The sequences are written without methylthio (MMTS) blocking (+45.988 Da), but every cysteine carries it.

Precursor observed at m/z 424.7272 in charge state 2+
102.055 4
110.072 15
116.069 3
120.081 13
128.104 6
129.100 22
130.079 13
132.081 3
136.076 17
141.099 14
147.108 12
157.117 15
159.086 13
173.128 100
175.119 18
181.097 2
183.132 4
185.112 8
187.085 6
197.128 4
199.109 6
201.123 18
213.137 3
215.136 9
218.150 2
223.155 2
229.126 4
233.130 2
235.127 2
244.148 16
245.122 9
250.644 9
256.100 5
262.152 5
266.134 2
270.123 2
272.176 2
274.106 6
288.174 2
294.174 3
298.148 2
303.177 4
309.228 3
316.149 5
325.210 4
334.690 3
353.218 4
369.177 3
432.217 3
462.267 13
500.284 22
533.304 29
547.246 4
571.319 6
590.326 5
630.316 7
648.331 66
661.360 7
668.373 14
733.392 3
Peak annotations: 173.128 (a2) | 175.119 (y1) | 201.123 (b2) | 245.122 (y2-NH3) | 262.152 (y2) | 316.149 (b3) | 369.177 (b4-H2O) | 462.267 (y4) | 533.304 (y5) | 630.316 (y6-H2O) | 648.331 (y6)
Suggested sequence: SLDASLSR
Chance of being right: 95%
Mass error: -0.1 ppm; Matched intensity: 45%; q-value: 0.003; Protein match: Flagellin A (flaA, P22251); Protein positions: 24-31; Observed mass: 847.440 Da; Stretches of unproven order: S1-L2, S5-L6

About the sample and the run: Material from Campylobacter jejuni subsp. jejuni 81116 was analysed. Recorded for this sample: strain: 81116; genome: CP000814; material: cells; extract: periplasmic proteins (osmotic shock, TCA precipitation); medium: BHI with 5% fetal bovine serum; time: 16-18 h; setting: microaerobic, 37 °C. The protease here was trypsin. What were the spectra measured on? Q Exactive.